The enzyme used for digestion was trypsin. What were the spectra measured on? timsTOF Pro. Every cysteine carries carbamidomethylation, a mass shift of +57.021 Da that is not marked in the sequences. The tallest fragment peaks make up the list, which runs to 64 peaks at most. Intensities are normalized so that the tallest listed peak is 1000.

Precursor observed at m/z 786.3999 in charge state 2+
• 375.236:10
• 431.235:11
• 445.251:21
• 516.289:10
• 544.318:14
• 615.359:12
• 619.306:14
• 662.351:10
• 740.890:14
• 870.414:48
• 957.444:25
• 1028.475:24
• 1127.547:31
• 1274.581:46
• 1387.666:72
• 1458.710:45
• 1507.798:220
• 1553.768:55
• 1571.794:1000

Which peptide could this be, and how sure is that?
  IAIM[Oxidation]VASHNEDTVR, probability 99%

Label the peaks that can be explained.
1571.794 = parent, 1387.666 = y12, 870.414 = y7, 1274.581 = y11, 1458.710 = y13, 1127.547 = y10, 957.444 = y8, 1028.475 = y9, 445.251 = b4, 544.318 = b5, 619.306 = y5, 615.359 = b6, 431.235 = internal AIM[Oxidation]V, 375.236 = y3